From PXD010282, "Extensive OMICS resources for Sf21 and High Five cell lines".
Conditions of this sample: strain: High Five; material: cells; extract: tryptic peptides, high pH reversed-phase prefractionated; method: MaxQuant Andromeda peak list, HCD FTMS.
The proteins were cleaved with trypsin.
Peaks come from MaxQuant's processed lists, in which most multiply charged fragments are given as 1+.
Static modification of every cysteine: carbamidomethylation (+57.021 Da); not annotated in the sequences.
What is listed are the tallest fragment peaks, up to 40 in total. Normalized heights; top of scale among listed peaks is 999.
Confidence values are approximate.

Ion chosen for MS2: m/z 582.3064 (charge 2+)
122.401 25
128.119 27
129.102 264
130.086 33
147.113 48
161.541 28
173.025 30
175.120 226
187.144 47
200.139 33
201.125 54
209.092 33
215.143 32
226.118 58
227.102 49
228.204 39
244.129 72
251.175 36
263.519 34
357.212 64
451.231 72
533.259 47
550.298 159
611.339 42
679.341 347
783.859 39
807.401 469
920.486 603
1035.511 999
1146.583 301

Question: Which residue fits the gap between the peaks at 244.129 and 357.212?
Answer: Subtraction gives 113.083, which matches the residue mass of leucine or isoleucine (L/I) (113.084).

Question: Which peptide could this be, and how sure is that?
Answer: KDLQEVFER (99%)

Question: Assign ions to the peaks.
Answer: y8 = 1035.51, y7 = 920.49, y6 = 807.40, y5 = 679.34, y1 = 175.12, y4 = 550.30, b2 = 244.13, y3 = 451.23, b3 = 357.21, b2-H2O = 226.12, b2-NH3 = 227.10